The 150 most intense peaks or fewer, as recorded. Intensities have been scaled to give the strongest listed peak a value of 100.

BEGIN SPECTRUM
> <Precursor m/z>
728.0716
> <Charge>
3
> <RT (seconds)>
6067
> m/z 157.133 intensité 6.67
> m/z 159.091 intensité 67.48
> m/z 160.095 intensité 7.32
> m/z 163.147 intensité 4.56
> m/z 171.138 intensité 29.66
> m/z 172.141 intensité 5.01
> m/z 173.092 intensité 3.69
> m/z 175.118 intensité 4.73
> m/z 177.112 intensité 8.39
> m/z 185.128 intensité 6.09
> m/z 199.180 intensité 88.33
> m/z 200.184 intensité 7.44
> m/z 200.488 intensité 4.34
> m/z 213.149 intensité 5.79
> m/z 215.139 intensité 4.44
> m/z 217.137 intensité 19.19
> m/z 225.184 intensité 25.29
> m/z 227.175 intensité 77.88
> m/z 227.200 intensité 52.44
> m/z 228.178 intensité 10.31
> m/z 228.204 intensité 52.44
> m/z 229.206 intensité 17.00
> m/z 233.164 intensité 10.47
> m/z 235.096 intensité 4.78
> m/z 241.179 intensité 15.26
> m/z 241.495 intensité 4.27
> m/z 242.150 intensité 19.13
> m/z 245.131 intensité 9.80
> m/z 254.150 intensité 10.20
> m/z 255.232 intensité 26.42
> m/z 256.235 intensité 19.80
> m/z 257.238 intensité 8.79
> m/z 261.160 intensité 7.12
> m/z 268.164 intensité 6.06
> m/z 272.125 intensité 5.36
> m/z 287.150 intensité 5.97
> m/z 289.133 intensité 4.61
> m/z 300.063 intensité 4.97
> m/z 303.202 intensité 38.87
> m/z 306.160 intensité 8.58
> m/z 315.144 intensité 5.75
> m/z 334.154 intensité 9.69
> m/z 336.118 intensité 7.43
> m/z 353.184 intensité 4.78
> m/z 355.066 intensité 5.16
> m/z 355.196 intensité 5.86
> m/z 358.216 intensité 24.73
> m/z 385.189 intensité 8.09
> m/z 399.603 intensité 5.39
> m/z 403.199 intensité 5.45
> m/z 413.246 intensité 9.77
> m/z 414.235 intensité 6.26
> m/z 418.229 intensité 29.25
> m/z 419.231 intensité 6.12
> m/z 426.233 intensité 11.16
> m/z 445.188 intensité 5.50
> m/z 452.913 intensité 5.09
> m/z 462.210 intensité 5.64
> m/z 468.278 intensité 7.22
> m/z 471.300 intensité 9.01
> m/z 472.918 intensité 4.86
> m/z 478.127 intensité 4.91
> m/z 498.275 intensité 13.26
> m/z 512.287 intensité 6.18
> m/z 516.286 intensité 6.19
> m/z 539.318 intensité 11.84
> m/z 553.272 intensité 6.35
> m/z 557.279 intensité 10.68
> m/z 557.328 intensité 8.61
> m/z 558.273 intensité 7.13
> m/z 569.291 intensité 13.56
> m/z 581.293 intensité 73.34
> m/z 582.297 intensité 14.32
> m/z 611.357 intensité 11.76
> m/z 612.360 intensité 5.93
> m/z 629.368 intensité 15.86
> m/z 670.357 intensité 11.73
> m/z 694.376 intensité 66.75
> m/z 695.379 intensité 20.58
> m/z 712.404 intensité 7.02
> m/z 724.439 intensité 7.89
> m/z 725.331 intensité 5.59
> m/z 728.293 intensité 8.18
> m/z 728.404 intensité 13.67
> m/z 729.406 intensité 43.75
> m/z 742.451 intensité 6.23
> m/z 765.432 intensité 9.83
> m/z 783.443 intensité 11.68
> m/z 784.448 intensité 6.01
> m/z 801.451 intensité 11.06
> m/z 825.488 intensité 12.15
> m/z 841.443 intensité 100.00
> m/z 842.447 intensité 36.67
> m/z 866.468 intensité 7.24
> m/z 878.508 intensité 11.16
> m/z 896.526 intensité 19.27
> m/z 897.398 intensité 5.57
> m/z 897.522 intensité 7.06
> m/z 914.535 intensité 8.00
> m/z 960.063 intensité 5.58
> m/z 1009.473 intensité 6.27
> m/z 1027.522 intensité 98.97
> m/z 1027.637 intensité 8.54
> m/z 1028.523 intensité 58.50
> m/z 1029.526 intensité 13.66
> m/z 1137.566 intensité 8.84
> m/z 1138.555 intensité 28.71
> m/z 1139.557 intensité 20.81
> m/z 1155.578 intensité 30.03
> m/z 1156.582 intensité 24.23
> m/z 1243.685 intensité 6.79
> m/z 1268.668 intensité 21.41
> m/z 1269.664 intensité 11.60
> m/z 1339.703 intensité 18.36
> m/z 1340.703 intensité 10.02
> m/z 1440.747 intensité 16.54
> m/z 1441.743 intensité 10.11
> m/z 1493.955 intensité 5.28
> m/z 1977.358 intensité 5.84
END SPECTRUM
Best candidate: IIMIGTLTALQWFIYDGVK (prob. 0.99)
Elemental formula: C105H164N22O26S
Theoretical neutral mass: 2181.1908 Da
Protein match: Phosphate carrier protein, mitochondrial (Mpcp2, Q9XZE4)
Position in protein: 316-334
Species: Drosophila melanogaster
Precursor neutral mass: 2181.193 Da
Assigned peaks:
303.202	y3
418.229	y4
581.293	y5
694.376	y6
841.443	y7
1027.522	y8
1155.578	y9
1268.668	y10
1339.703	y11
670.357	y11^2+
1440.747	y12
227.175	b2
358.216	b3
471.300	b4
629.368	b6
742.451	b7
914.535	b9
1137.566	y9-H2O
1138.555	y9-NH3
569.291	y9-H2O^2+
611.357	b6-H2O
724.439	b7-H2O
825.488	b8-H2O
896.526	b9-H2O
199.180	a2
157.133	internal-AL-CO
173.092	internal-TA
185.128	internal-AL
215.139	internal-TL
217.137	internal-IM-CO
233.164	internal-FI-CO
242.150	internal-LQ
245.131	internal-IM
261.160	internal-FI
272.125	internal-DGV
287.150	internal-QW-CO
306.160	internal-WF-CO
315.144	internal-QW
334.154	internal-WF
336.118	internal-YDG
403.199	internal-MIGT
414.235	internal-TALQ
462.210	internal-QWF
159.091	W immonium
160.095	W immonium isotope
200.184	a2 isotope
228.178	b2 isotope
419.231	y4 isotope
582.297	y5 isotope
612.360	b6-H2O isotope
695.379	y6 isotope
842.447	y7 isotope
897.522	b9-H2O isotope
1028.523	y8 isotope
1029.526	y8 2nd isotope
1139.557	y9-NH3 isotope
1156.582	y9 isotope
1269.664	y10 isotope
1340.703	y11 isotope
1441.743	y12 isotope

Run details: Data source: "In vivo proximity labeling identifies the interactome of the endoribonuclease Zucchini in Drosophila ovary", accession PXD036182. Sample origin: Drosophila melanogaster. TurboID proximity labeling in Drosophila ovaries was used to map the proximal proteome of the piRNA biogenesis endoribonuclease Zucchini (Zuc). Biotinylated peptides from ovaries expressing Zuc-TurboID were compared with a control TurboID construct, here a nuclear export signal (NES) TurboID. Conditions of this sample: material: ovary; extract: streptavidin-enriched biotinylated peptides. The digest was prepared with trypsin. MS/MS on Orbitrap Eclipse, fragmentation by HCD.